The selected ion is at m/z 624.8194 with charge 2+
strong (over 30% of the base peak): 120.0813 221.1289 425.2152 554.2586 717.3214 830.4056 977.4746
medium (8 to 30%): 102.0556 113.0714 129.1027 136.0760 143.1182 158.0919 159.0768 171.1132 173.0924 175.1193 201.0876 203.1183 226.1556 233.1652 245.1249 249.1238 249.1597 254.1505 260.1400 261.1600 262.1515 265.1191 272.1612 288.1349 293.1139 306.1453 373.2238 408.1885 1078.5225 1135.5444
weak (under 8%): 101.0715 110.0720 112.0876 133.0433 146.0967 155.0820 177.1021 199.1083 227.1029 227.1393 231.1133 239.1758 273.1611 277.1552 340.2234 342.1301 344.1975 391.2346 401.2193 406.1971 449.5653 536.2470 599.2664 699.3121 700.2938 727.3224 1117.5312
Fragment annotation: imm(E) 102.0556 | imm(R-NH3) 112.0876 | imm(F) 120.0813 | imm(Y) 136.0760 | a2 143.1182 | y1-NH3 158.0919 | int GT 159.0768 | b2 171.1132 | y1 175.1193 | int TF-CO 221.1289 | int TF-H2O 231.1133 | int FL-CO 233.1652 | y2-NH3 245.1249 | int TF 249.1238 | int LY-CO 249.1597 | b3-H2O 254.1505 | int FL 261.1600 | y2 262.1515 | int YE-CO 265.1191 | b3 272.1612 | int LY 277.1552 | int GTF-H2O 288.1349 | int YE 293.1139 | int GTF 306.1453 | b4-H2O 401.2193 | int LYE 406.1971 | y3-NH3 408.1885 | y3 425.2152 | y4-H2O 536.2470 | y4 554.2586 | y5-H2O 699.3121 | y5-NH3 700.2938 | y5 717.3214 | y6 830.4056 | y7 977.4746 | y8 1078.5225 | y9-H2O 1117.5312 | y9 1135.5444
Best match: LGTFLYEYSR (confidence 99%)
Molecular formula: C59H85N13O17
Mass error: +4.5 ppm
Intensity explained: 80%
Cleavages seen: 9 of 9
Protein: Albumin (ALB, P35747)
Position in protein: 350-359
Organism: Equus caballus
Precursor neutral mass: 1247.624 Da
Stretches of unproven order: none

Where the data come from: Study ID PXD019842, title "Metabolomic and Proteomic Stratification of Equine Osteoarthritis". The specimen is from Equus caballus. Sample details: material: synovial fluid; extract: native (no depletion). Proteins were digested with trypsin. Spectra were acquired on Q Exactive.